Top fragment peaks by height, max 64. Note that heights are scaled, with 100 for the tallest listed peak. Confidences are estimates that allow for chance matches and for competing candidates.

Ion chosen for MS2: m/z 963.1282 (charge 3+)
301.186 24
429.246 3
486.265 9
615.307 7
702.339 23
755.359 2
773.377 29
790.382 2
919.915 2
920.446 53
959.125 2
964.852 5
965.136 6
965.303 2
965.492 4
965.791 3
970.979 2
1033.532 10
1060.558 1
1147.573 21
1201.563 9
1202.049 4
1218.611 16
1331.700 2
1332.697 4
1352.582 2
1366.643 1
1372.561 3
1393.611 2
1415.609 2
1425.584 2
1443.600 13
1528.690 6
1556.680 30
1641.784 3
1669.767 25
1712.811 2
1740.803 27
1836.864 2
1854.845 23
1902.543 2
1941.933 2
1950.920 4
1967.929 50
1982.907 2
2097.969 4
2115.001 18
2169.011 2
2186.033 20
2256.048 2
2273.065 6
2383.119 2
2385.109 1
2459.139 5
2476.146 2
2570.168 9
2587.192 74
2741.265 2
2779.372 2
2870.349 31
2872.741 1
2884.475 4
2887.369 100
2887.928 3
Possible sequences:
- YSQK[hydroxyisobutyryl]YHDFGC[Carbamidomethyl]ALLANLFASEGQPGK - strong, 85%
Formula: C130H191N33O40S; Monoisotopic mass: 2886.3647 Da; Share of listed intensity explained: 86%; Bonds covered: 14 of 24; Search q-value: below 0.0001; Precursor neutral mass: 2886.363 Da; Order not fixed by the main ion series: Y1-C10, P23-G24
Identified fragments:
301.186: y3
429.246: y4
486.265: y5
615.307: y6
702.339: y7
773.377: y8
920.446: y9
1033.532: y10
1147.573: y11
1218.611: y12
1331.700: y13
1372.561: b10
1443.600: b11
1556.680: b12
1669.767: b13
1740.803: b14
1854.845: b15
1967.929: b16
2115.001: b17
2186.033: b18
2273.065: b19
1201.563: b20++
2459.139: b21
2587.192: b22
2741.265: b24
1425.584: b11-H2O
1950.920: b16-NH3
2097.969: b17-NH3
2169.011: b18-NH3
2256.048: b19-NH3
2570.168: b22-NH3
1415.609: a11
1528.690: a12
1712.811: a14
2887.369: precursor

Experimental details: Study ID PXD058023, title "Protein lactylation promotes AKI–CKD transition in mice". Sample source (organism): Mus musculus. Protease used: trypsin. Which instrument? timsTOF Pro. The peak lists were processed by MaxQuant, which moves fragments of known charge to their 1+ m/z.